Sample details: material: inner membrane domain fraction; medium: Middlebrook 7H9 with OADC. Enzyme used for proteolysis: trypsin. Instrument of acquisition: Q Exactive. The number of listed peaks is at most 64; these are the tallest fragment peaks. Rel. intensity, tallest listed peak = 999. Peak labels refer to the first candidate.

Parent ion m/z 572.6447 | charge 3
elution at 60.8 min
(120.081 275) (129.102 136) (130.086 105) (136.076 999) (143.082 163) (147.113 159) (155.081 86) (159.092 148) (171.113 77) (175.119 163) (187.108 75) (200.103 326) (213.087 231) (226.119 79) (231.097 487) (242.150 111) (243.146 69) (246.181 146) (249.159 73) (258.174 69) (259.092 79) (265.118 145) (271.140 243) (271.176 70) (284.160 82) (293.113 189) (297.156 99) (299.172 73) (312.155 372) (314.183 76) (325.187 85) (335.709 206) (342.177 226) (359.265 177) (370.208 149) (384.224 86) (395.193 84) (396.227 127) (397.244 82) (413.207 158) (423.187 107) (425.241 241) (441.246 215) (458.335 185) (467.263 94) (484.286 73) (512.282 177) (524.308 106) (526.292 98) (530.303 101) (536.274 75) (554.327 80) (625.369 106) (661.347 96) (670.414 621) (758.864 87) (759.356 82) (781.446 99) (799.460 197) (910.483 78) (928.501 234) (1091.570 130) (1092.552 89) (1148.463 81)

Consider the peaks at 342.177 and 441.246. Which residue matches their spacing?
That is a gap of 99.069, so it matches valine (V) (residue mass 99.068).

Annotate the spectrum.
147.113 = y1 +K | 246.181 = y2 +V | 359.265 = y3 +L | 458.335 = y4 +V | 670.414 = y6 +PD | 335.709 = y6++ | 799.460 = y7 +E | 928.501 = y8 +E | 1091.570 = y9 +Y | 143.082 = b2 +AA | 200.103 = b3 +G | 271.140 = b4 +A | 342.177 = b5 +A | 441.246 = b6 +V | 512.282 = b7 +A | 625.369 = b8 +L | 129.102 = y1-H2O | 130.086 = y1-NH3 | 781.446 = y7-H2O | 910.483 = y8-H2O | 243.146 = a4 | 314.183 = a5 | 484.286 = a7 | 171.113 = internal AV | 213.087 = internal PD | 231.097 = internal EE-CO | 242.150 = internal AAV | 259.092 = internal EE | 265.118 = internal YE-CO | 293.113 = internal YE | 299.172 = internal GAAV | 312.155 = internal PDV | 425.241 = internal PDVL | 524.308 = internal PDVLV | 136.076 = Y immonium

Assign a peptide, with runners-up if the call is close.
{"AAGAAVALYEEPDVLVK": "99%"}

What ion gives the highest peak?
Peak m/z 136.076 -> Y immonium: the immonium ion of tyrosine.

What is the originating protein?
Ribonuclease E (rne, P71905), residues 537 to 553.